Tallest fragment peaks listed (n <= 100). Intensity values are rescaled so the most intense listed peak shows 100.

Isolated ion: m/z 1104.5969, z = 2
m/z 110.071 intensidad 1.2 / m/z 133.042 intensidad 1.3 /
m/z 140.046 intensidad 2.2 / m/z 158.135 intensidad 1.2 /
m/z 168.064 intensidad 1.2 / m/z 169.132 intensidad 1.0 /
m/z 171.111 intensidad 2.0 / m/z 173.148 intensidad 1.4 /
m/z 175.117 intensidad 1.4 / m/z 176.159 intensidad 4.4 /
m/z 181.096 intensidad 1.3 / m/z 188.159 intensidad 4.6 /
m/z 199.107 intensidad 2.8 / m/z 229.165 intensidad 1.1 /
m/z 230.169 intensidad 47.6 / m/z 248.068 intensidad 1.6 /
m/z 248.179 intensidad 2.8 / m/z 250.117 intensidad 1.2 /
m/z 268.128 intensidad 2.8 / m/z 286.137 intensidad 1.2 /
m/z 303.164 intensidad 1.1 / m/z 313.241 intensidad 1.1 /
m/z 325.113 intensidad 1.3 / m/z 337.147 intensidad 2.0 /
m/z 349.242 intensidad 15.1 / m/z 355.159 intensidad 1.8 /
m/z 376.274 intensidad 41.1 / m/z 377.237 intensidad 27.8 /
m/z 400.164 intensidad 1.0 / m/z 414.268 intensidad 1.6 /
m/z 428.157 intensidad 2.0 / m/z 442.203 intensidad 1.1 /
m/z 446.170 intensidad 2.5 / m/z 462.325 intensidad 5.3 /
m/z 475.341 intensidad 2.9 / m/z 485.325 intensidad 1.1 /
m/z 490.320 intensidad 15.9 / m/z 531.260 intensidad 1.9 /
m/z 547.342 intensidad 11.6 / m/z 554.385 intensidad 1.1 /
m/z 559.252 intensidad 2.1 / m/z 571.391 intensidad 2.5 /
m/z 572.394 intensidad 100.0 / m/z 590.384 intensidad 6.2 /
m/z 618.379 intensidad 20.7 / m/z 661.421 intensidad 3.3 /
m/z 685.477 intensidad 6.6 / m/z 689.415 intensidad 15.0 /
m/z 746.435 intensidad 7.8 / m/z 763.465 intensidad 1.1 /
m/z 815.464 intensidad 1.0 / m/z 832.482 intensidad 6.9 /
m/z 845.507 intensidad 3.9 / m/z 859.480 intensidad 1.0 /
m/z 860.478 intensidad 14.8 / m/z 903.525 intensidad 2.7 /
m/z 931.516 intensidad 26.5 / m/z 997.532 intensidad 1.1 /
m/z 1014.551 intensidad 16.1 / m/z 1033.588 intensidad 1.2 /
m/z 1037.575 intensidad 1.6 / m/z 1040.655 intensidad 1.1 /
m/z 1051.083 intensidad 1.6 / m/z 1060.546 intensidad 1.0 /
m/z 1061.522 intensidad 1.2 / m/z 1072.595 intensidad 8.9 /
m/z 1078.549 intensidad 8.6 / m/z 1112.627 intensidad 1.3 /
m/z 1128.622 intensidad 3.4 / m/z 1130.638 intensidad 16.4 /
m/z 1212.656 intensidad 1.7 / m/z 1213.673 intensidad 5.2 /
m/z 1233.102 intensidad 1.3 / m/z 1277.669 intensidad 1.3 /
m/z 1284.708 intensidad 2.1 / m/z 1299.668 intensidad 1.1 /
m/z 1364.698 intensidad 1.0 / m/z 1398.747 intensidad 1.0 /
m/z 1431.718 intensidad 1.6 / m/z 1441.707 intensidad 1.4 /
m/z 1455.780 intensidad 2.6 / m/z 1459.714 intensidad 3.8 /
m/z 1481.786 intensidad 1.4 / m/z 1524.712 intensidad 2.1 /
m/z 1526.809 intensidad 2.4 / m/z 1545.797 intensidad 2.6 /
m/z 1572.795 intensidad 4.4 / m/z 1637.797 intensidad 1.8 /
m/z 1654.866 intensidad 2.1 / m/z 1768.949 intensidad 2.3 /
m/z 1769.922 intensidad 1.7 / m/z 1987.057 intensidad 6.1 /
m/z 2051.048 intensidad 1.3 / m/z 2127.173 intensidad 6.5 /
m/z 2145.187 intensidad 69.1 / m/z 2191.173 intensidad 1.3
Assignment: (+229.16)-FLGAAGNAM(+15.99)PTSC(+57.02)IPVK(+229.16) (99%)
Modified residues: a TMT 6/10/11-plex tag on the N-terminus, oxidation on M9, carbamidomethylation on C13 and a TMT 6/10/11-plex tag on K17
Chemical formula: C92[13C]8H164N22[15N]2O27S2
Precursor mass error: -2.5 ppm
From protein: UMOD/GP2/OIT3-like D8C domain-containing protein (NEMVEDRAFT_v1g239786, A7RPI5)
Order not fixed by the main ion series: T11-S12
Peak identities:
376.27,y1
475.34,y2
572.39,y3
685.48,y4
845.51,y5
1033.59,y7
1130.64,y8
1277.67,y9
377.24,b1
490.32,b2
547.34,b3
618.38,b4
689.42,b5
746.44,b6
860.48,b7
931.52,b8
1078.55,b9
554.39,y3-H2O
1112.63,y8-H2O
1213.67,y9-CH4SO
1284.71,y10-CH4SO
1398.75,y11-CH4SO
1455.78,y12-CH4SO
1526.81,y13-CH4SO
1572.80,y13-H2O
1654.87,y15-CH4SO
1014.55,b9-CH4SO
1060.55,b9-H2O
1061.52,b9-NH3
1212.66,b11-CH4SO
1459.71,b13-CH4SO
349.24,a1
462.33,a2
590.38,a4
661.42,a5
832.48,a7
903.53,a8
1072.60,p-CH4SO^2
171.11,internal-LG
181.10,internal-PT-H2O
199.11,internal-PT
248.07,internal-SC(+57.02)
268.13,internal-PTS-H2O
286.14,internal-PTS
446.17,internal-PTSC(+57.02)
559.25,internal-PTSC(+57.02)I
133.04,imm. C(cam)
230.17,cleaved tag

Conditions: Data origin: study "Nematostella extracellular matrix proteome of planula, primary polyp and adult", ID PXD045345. The sample derives from Nematostella vectensis. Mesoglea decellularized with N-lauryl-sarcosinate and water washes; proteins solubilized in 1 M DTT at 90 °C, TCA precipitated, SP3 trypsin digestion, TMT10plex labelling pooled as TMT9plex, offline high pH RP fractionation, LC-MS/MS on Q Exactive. The protein sample was treated with trypsin for digestion. These spectra were measured on Q Exactive.